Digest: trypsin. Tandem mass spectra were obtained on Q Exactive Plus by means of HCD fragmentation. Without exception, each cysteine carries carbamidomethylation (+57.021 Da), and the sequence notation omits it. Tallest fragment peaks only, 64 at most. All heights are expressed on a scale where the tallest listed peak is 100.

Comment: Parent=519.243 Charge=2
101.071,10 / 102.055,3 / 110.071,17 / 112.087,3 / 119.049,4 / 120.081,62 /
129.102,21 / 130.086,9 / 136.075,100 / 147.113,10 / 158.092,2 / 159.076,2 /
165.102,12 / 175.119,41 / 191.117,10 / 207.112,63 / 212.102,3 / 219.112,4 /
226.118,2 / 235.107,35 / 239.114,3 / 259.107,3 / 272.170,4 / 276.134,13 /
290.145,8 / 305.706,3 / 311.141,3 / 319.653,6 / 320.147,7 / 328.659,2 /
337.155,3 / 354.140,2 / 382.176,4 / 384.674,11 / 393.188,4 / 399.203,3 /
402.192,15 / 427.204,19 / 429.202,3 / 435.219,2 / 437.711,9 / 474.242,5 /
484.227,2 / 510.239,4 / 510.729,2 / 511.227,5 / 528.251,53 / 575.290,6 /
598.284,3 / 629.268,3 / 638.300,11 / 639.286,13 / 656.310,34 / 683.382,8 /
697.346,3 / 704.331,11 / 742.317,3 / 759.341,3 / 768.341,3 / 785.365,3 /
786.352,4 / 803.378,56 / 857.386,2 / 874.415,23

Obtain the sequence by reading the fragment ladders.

The precursor ion at m/z 519.243 carries charge 2+, so its neutral mass is 1036.471 Da.

The y ions, taken from the C-terminus, build up from water plus a proton (19.018):
y1 175.119: +156.101 = R
y2 290.145: +115.026 = D
y3 427.204: +137.059 = H
y4 528.251: +101.047 = T
y5 656.310: +128.059 = Q
y6 803.378: +147.068 = F
y7 874.415: +71.037 = A
What is left from the last y ion to MH+: 163.06 = Y

Starting from a proton (1.007), the b series reads from the N-terminus:
b2 235.107: +234.100 = a gap that could be A + Y, or F + S, or H + P
b3 382.176: +147.069 = F
b4 510.239: +128.063 = Q

The matched peptide is YAFQTHDR, calculated mass 1036.473 Da.

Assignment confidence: very high
Fragment assignments: 175.119 is y1; 290.145 is y2; 427.204 is y3; 528.251 is y4; 656.310 is y5; 328.659 is y5++; 803.378 is y6; 402.192 is y6++; 874.415 is y7; 437.711 is y7++; 235.107 is b2; 382.176 is b3; 510.239 is b4; 158.092 is y1-NH3; 511.227 is y4-NH3; 638.300 is y5-H2O; 639.286 is y5-NH3; 319.653 is y5-H2O++; 320.147 is y5-NH3++; 785.365 is y6-H2O; 786.352 is y6-NH3; 393.188 is y6-H2O++; 857.386 is y7-NH3; 429.202 is y7-NH3++; 207.112 is a2; 510.729 is p-NH3++; 191.117 is int AF-CO; 219.112 is int AF; 239.114 is int TH; 276.134 is int FQ; 354.140 is int THD; 101.071 is imm(Q); 110.071 is imm(H); 112.087 is imm(R-NH3); 120.081 is imm(F); 136.075 is imm(Y)